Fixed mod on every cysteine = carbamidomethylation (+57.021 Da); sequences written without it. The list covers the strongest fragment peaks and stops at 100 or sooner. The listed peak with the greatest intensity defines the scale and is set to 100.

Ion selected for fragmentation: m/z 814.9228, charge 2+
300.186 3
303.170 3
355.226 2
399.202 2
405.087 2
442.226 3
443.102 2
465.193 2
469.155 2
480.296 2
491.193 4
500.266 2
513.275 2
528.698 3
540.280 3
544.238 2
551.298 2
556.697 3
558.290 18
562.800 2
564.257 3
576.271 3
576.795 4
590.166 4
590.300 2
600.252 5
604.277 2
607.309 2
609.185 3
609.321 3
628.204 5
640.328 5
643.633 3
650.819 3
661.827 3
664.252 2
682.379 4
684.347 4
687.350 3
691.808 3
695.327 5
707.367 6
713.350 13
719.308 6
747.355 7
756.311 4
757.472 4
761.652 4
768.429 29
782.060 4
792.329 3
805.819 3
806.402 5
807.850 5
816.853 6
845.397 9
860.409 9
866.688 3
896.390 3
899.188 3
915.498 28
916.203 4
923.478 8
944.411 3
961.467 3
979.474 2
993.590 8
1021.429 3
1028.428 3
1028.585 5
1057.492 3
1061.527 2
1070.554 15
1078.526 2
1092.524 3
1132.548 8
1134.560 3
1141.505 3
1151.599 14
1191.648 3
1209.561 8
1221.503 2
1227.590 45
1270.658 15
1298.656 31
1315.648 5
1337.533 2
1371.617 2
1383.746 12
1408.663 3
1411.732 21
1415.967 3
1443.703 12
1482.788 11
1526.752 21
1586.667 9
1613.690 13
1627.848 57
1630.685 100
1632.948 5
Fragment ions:
mz,ion
1298.656,b12
1411.732,b13
1270.658,a12
1151.599,b11
1383.746,a13
1482.788,b14
923.478,b9
1132.548,y10
806.402,p-NH3++
1134.560,b11-NH3
607.309,y5
Sequences that fit: {"KTPVAPDVDVEFIAQ": "55%"}

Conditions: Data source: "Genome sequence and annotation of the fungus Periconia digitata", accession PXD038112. Sample from Periconia digitata. The sample: strain: Y3 (CNCM I-4278); material: mycelium. The digest was prepared with trypsin. The experiment used timsTOF Pro as its mass spectrometer.